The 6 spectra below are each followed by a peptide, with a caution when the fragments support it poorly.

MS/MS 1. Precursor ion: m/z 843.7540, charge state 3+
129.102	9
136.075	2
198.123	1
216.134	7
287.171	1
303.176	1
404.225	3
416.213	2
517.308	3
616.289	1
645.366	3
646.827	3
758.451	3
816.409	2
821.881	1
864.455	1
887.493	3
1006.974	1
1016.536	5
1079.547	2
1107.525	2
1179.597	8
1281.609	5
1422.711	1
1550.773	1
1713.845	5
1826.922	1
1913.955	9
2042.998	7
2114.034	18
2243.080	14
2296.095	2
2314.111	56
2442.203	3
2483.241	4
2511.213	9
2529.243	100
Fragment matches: {"imm. Y": 136.075, "b2-18": 198.123, "b2": 216.134, "b3": 287.171, "y3": 303.176, "y4": 404.225, "b4": 416.213, "y5": 517.308, "b6": 616.289, "y6": 645.366, "y7": 758.451, "b8": 816.409, "b14^2+": 821.881, "y8": 887.493, "b17^2+": 1006.974, "y9": 1016.536, "b10": 1107.525, "y10": 1179.597, "y12": 1422.711, "y13": 1550.773, "y14": 1713.845, "y15": 1826.922, "y16": 1913.955, "y17": 2042.998, "y18": 2114.034, "y19": 2243.080, "y20-18": 2296.095, "y20": 2314.111, "y21": 2442.203, "parent": 2529.243}
First choice: SKAEAESLYQS(+27.99)KYEELQITAGR (prob. 70%); SKAEAESLYQSK(+27.99)YEELQITAGR (prob. 15%)
Source protein: Keratin, type II cytoskeletal 1 (KRT1, P04264)
Neutral mass: 2528.240 Da

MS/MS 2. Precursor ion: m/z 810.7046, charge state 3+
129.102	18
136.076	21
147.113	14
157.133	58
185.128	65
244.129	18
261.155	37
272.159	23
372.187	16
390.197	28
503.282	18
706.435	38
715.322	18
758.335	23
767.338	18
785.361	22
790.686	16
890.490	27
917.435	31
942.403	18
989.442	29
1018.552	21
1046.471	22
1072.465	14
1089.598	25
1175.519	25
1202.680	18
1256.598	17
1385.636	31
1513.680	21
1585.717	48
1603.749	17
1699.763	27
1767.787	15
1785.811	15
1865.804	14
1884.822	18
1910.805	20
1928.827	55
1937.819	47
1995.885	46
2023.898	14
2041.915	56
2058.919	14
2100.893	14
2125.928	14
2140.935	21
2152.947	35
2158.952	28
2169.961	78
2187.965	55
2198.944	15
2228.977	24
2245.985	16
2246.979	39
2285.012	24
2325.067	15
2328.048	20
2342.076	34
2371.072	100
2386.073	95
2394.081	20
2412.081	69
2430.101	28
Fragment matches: {"y1-18": 129.102, "imm. Y": 136.076, "y1": 147.113, "a2": 157.133, "b2": 185.128, "y2-17": 244.129, "y2": 261.155, "b3": 272.159, "y3-18": 372.187, "y3": 390.197, "y4": 503.282, "y6-17": 715.322, "b8": 890.490, "y8": 917.435, "y17-18^2+": 989.442, "b9": 1018.552, "y9": 1046.471, "b10": 1089.598, "b11": 1202.680, "b13": 1513.680, "y15": 1767.787, "y16-17": 1865.804, "b17-17": 1910.805, "y17": 1995.885, "b18-17": 2023.898, "y18-18": 2140.935, "b19-17": 2152.947, "y18": 2158.952, "b19": 2169.961, "y19-17": 2228.977, "y19": 2245.985, "y19 13C": 2246.979, "parent": 2430.101}
First choice: LASYLDKVQALEEANNDLENK, carrying an iron(III) ion in place of three protons (+52.911 Da) at an undetermined site (prob. 90%)
Source protein: Keratin, type I cytoskeletal 9 (KRT9, P35527)
Neutral mass: 2429.092 Da

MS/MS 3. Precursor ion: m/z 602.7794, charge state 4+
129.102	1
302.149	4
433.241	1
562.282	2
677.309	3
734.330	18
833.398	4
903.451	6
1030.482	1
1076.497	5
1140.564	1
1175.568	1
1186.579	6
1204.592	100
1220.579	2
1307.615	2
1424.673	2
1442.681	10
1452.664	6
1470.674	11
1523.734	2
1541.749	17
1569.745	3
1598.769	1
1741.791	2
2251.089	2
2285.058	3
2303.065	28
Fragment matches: nothing assigned
First choice: not identified
Neutral mass: 2407.088 Da

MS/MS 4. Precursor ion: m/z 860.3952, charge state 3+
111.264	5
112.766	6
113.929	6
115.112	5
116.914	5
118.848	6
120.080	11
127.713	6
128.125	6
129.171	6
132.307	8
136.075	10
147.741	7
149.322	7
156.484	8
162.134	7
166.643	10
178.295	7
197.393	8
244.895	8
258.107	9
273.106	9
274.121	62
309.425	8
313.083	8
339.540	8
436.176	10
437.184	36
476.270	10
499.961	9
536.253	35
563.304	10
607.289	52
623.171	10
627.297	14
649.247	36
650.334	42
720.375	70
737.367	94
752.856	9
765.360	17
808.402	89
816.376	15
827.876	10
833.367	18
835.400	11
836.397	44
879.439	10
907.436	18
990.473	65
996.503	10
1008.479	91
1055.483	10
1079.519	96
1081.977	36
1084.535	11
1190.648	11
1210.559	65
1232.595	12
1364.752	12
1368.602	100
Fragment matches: {"imm. F": 120.080, "imm. Y": 136.075, "b2": 274.121, "b3": 437.184, "y4": 476.270, "b4": 536.253, "y5": 563.304, "b5": 607.289, "y6": 650.334, "b6": 720.375, "y7": 737.367}
First choice: LC(+57.02)YVALGFEQEMATAASSSSLEKS (prob. 85%); other (prob. 15%)
Chemical formula: C110H175N27O40S2
Explained intensity: 30%
Bonds covered: 9 of 23
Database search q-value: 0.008
Source protein: Actin, cytoplasmic 1 (Actb, Q3TIJ9)
Neutral mass: 2578.164 Da
Stretches of unproven order: L1-C2, G7-S17, L21-S24

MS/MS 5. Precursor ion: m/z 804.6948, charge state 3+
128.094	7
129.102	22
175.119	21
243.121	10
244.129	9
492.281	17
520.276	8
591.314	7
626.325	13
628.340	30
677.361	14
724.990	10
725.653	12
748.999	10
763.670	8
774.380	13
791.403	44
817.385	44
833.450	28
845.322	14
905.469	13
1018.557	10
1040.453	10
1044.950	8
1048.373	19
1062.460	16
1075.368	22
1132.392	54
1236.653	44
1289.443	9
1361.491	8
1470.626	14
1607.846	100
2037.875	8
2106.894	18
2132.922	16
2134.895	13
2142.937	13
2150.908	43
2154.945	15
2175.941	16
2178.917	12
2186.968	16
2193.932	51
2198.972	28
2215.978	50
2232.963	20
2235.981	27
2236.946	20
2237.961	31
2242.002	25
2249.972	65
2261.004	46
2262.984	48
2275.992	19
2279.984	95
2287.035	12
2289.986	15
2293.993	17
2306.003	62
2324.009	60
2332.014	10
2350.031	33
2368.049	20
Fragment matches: nothing assigned
First choice: no confident match
Neutral mass: 2411.063 Da

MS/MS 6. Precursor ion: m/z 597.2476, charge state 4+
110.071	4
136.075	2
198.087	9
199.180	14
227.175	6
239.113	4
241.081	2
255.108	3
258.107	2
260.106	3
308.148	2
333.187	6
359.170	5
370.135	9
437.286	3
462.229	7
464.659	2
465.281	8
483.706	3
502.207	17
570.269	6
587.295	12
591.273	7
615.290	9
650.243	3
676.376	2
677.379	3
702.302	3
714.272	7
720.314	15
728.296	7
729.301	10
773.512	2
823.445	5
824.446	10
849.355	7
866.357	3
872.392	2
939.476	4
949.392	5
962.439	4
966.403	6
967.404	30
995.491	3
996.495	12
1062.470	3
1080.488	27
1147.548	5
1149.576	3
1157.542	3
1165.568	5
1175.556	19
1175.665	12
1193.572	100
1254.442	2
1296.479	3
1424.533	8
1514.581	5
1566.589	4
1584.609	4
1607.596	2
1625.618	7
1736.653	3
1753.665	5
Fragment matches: {"b2": 260.106, "y3": 333.187, "y4": 462.229, "b4": 502.207, "a5": 587.295, "y5": 591.273, "b5": 615.290, "y6-18": 702.302, "y6": 720.314, "y7": 849.355, "b7": 872.392, "y8": 962.439, "b10": 1296.479, "b11": 1424.533, "y12": 1514.581, "y13-18": 1625.618, "y14-18": 1753.665}
First choice: MQQNIQELEEQLEEEESAR with an iron(III) ion in place of three protons (+52.911 Da); the site is not settled (prob. 90%)
Source protein: Myosin-9 (Myh9, Q8VDD5)
Neutral mass: 2384.961 Da

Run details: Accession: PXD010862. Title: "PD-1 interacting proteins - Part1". Species sampled: Mus musculus. Enzymatic digestion was performed using trypsin. Mass spectrometer used: Orbitrap Fusion Lumos. The software merged each recognised isotope cluster into one peak at charge 1.